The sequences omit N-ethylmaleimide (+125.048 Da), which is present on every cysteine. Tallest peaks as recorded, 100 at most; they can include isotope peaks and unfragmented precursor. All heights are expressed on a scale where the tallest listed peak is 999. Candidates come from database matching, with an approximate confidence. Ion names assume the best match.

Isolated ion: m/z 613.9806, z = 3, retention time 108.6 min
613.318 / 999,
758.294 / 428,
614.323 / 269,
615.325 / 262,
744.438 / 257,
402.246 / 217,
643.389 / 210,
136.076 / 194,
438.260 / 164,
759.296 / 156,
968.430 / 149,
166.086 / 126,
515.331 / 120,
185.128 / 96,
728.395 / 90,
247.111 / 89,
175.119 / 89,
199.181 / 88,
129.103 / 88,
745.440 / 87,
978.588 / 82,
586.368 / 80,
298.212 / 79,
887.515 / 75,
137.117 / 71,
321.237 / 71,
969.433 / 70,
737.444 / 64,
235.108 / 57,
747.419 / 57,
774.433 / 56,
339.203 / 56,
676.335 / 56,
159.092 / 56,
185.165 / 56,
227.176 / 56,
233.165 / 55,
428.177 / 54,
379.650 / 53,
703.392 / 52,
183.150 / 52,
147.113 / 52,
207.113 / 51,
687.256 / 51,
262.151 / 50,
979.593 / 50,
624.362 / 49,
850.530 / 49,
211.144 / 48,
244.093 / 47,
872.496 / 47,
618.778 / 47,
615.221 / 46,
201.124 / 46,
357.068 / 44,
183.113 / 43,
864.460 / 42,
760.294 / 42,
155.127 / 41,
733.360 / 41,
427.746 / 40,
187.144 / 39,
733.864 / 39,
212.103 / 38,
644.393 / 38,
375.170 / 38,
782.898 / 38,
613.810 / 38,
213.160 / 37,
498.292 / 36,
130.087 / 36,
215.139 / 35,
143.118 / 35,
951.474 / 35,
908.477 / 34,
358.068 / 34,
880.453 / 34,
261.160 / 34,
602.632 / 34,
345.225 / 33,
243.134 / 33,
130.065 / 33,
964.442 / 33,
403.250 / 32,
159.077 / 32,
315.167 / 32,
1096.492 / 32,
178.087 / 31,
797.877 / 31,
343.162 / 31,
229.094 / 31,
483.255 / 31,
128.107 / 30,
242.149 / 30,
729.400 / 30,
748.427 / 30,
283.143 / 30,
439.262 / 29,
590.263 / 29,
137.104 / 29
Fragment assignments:
| m/z | ion |
|---|---|
| 175.12 | y1 +R |
| 345.23 | y3 +LG |
| 402.25 | y4 +G |
| 515.33 | y5 +L |
| 586.37 | y6 +A |
| 643.39 | y7 +G |
| 744.44 | y8 +T |
| 872.50 | y9 +Q |
| 687.26 | b5 |
| 758.29 | b6 +A |
| 379.65 | b6^2+ |
| 428.18 | b7^2+ +P |
| 968.43 | b8 +L |
| 1096.49 | b9 +Q |
| 427.75 | y9-H2O^2+ |
| 590.26 | b10-H2O^2+ |
| 618.78 | b11-H2O^2+ |
| 242.15 | internal-GAL |
| 339.20 | internal-PLQ |
| 136.08 | Y immonium |
| 403.25 | y4 13C |
| 644.39 | y7 13C |
| 745.44 | y8 13C |
| 759.30 | b6 13C |
| 760.29 | b6 13C2 |
| 969.43 | b8 13C |
Interpretation: CTHYGAPLQTGALGLGR
How sure: firm
Mods: only the fixed ones
Calculated mass: 1838.9098 Da
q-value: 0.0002
Neutral mass: 1838.920 Da

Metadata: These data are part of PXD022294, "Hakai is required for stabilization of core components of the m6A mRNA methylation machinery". The sample is from Drosophila melanogaster. Sample conditions: strain: S2R+; material: cells; silac mix: Hakai knockdown (heavy) vs lacZ control knockdown (light), forward. The sample was digested using trypsin. Fragmentation by HCD; spectra measured on Q Exactive Plus.